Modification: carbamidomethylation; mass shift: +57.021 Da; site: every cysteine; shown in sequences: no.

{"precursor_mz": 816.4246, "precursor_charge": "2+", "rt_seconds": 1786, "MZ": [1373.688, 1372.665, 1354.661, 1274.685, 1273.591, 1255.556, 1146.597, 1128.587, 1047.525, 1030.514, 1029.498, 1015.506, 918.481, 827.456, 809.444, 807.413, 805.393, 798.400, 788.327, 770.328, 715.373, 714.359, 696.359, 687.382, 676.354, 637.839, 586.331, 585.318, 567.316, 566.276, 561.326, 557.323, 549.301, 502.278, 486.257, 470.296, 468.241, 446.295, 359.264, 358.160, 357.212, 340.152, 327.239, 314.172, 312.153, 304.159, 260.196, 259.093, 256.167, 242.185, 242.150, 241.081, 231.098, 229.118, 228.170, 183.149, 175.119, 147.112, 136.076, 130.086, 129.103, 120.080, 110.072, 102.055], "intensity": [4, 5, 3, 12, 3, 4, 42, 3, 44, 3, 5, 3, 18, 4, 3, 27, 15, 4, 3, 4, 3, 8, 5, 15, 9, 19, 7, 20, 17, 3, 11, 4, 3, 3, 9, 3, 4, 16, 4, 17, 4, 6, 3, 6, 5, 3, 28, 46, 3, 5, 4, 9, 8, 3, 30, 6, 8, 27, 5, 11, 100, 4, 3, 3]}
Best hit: EEVKVEIEDDSVLK
Conf.: very strong, 99%
Could also be: n/a
Mods: none; Molecular formula: C70H118N16O28; Calculated monoisotopic mass: 1630.8301 Da; Share of listed intensity explained: 88%; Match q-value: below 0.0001; Precursor neutral mass: 1630.835 Da; Order not shown by the fragments: none
Fragment assignments: 129.103 is y1-H2O+, 259.093 is b2+, 1047.525 is y9+, 1146.597 is y10+, 228.170 is internal VK, 260.196 is y2+, 807.413 is prec-H2O++, 147.112 is y1+, 585.318 is b5+, 637.839 is y11++, 918.481 is y8+, 567.316 is b5-H2O+, 358.160 is b3+, 446.295 is y4+, 687.382 is y12++, 805.393 is y7+, 1274.685 is y11+, 561.326 is y5+, 130.086 is y1-NH3+, 676.354 is y6+, 241.081 is b2-H2O+, 486.257 is b4+, 714.359 is b6+, 231.098 is a2+, 340.152 is b3-H2O+, 1029.498 is y9-H2O+, 1372.665 is b12+, 242.185 is y2-H2O+, 696.359 is b6-H2O+, 827.456 is b7+, 468.241 is b4-H2O+, 359.264 is y3+, 1255.556 is b11-H2O+, 357.212 is internal EVK, 809.444 is b7-H2O+, 102.055 is a1+, 1273.591 is b11+, 229.118 is internal EV, 470.296 is internal KVEI, 1128.587 is y10-H2O+, 327.239 is internal VKV, 1030.514 is y9-NH3+, 1354.661 is b12-H2O+

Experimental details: The sample analysed here came from Arabidopsis thaliana. Percoll-gradient nuclei isolation from seedlings; nuclear proteins stacked in SDS-PAGE gel, in-gel trypsin digestion; nanoAcquity nanoLC coupled to Q Exactive Plus, data-dependent acquisition, label-free XIC quantification (Proline). The sample: strain: Col-0; material: seedling nuclei; time: 15-day-old seedlings; medium: MS medium with 1% sucrose; extract: nuclear protein extract. Proteolysis was carried out with trypsin. Source instrument: Q Exactive Plus.